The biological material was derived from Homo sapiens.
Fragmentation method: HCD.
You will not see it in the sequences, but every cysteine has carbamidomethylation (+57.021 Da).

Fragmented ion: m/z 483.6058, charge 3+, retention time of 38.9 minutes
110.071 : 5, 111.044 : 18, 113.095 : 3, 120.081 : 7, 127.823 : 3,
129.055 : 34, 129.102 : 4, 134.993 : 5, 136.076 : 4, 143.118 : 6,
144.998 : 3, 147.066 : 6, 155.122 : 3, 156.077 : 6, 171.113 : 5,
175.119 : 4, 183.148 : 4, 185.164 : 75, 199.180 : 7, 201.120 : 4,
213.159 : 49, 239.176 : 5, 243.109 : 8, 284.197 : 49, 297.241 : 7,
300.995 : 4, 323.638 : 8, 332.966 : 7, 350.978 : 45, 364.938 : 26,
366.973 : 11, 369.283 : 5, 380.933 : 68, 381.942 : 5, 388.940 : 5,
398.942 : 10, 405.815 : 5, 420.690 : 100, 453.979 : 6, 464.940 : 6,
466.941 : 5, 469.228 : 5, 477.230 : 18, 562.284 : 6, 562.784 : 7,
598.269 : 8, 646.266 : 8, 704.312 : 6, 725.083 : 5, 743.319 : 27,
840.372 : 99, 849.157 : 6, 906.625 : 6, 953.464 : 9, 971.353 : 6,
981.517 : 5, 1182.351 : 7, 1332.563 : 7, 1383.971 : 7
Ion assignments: 156.077: y1 +H, 243.109: y2 +S, 646.266: y5 +HHE, 323.638: y5^2, 743.319: y6 +P, 840.372: y7 +P, 420.690: y7^2, 953.464: y8 +L, 477.230: y8^2, 562.284: y10^2 +GI, 213.159: b2 +VL, 185.164: a2, 143.118: int. LG-CO, 171.113: int. LG, 284.197: int. LLG, 469.228: int. PPHH, 598.269: int. PPHHE, 110.071: immonium H, 562.784: y10^2 isotope
Likeliest peptide: VLLGILPPHHESH
Assignment confidence: 99%
PTMs: none
Theoretical neutral mass: 1447.7936 Da
Error: +1.4 ppm
Intensity explained: 56%
Protein: TBC1 domain family member 7 (TBC1D7, Q9P0N9)
Taxon: Homo sapiens
Observed mass: 1447.796 Da
Order not fixed by the main ion series: V1-L2, G4-I5, H9-E11